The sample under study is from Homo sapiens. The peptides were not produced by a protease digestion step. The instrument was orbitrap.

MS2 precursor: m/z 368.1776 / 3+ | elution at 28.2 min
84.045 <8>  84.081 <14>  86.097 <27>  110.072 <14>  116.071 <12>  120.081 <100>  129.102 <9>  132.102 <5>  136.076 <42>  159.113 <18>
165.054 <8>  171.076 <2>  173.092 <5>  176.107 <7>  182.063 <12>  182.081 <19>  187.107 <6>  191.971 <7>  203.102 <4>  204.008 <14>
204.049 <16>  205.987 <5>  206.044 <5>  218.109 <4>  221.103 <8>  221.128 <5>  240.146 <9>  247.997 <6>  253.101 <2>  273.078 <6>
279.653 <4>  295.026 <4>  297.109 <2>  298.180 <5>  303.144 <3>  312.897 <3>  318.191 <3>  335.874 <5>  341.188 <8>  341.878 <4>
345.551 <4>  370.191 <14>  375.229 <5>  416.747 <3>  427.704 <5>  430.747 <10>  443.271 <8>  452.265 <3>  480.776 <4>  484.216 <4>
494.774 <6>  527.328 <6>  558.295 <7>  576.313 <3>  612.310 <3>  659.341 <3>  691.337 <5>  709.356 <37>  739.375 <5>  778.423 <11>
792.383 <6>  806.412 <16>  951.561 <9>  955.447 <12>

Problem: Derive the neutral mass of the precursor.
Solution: Using (m/z − 1.00728) × 3, the mass is 1101.511 Da.

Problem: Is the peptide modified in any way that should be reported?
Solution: No reportable modification.

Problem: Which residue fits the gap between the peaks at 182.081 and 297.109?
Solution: The interval measures 115.028 and matches aspartate (D), residue mass 115.027.

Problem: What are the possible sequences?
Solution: FTDARSKDY
Confidence: 99%
Competing matches: -

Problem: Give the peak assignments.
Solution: immonium K-NH3 at 84.081, immonium F at 120.081, immonium Y at 136.076, y1 at 182.081, a2 at 221.128, y2 at 297.109, y6++ at 370.191, y7++ at 427.704, int ARSK at 443.271, y6 at 739.375, a7 at 778.423, b7 at 806.412, y8 at 955.447

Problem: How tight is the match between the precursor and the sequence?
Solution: Calculated m/z 368.1770 implies an error of +1.7 ppm.